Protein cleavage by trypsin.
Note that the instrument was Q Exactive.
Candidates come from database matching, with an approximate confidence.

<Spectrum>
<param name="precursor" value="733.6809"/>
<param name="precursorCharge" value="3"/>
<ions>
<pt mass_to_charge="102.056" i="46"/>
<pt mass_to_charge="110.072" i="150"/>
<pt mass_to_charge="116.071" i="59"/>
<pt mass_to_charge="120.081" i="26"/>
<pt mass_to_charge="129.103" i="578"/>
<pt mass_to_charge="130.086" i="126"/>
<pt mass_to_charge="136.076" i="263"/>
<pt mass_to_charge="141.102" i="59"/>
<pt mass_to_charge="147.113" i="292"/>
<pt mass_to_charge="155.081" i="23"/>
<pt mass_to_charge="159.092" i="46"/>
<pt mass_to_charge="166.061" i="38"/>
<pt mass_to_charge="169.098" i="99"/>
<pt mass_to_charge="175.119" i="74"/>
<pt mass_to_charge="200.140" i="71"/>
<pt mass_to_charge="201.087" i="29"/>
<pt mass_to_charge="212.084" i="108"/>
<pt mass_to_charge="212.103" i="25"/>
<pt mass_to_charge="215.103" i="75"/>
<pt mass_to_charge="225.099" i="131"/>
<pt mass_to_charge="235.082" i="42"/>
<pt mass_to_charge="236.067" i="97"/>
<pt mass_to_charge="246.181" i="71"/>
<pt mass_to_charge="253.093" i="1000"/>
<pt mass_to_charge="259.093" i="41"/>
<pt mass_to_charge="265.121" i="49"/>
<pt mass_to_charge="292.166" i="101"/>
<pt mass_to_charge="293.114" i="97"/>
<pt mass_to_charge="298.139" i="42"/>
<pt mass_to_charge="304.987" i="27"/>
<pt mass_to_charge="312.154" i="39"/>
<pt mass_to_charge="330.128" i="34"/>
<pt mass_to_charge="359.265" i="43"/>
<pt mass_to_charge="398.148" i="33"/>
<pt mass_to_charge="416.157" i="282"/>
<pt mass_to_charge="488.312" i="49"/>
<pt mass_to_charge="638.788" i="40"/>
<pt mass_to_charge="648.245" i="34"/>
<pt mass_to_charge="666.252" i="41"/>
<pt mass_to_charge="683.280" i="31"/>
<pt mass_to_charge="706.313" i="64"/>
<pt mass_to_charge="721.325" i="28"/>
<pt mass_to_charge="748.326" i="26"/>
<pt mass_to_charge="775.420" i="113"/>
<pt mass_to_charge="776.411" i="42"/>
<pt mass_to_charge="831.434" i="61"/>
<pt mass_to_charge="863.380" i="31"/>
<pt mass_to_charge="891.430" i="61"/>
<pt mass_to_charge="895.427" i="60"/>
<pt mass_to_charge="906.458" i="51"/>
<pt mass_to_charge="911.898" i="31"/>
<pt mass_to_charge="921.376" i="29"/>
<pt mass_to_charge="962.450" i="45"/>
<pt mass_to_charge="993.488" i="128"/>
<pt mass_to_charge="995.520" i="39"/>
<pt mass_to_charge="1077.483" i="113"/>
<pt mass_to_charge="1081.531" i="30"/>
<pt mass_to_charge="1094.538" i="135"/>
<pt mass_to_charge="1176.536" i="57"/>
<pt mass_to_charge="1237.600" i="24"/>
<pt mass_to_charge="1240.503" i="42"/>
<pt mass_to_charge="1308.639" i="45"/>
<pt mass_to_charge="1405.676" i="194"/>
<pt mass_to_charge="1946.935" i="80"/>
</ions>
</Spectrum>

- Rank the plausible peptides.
  DHYSYKPAE[Methyl]TSMSAEELVK 90%

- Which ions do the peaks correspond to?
  imm(E) at 102.056 | imm(H) at 110.072 | y1-H2O at 129.103 | y1-NH3 at 130.086 | imm(Y) at 136.076 | PA-CO internal at 141.102 | y1 at 147.113 | PA internal at 169.098 | AE internal at 201.087 | AE[Methyl] internal at 215.103 | a2 at 225.099 | b2-H2O at 235.082 | y2 at 246.181 | b2 at 253.093 | EE internal at 259.093 | YK internal at 292.166 | PAE[Methyl] internal at 312.154 | AEE internal at 330.128 | y3 at 359.265 | b3-H2O at 398.148 | b3 at 416.157 | y4 at 488.312 | b5-H2O at 648.245 | b5 at 666.252 | y7 at 775.420 | y8 at 906.458 | b8 at 962.450 | y9 at 993.488 | y10 at 1094.538 | y11 at 1237.600 | y12 at 1308.639 | y13 at 1405.676 | y17 at 1946.935

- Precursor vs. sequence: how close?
  Calculation gives m/z 733.6807, hence an error of +0.3 ppm.

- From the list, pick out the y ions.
  y1, y2, y3, y4, y7, y8, y9, y10, y11, y12, y13 and y17.

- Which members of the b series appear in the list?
  b2, b3, b5 and b8.

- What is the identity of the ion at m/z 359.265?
  The m/z 359.265 peak is y3, meaning the last 3 residues (LVK), charge 1+.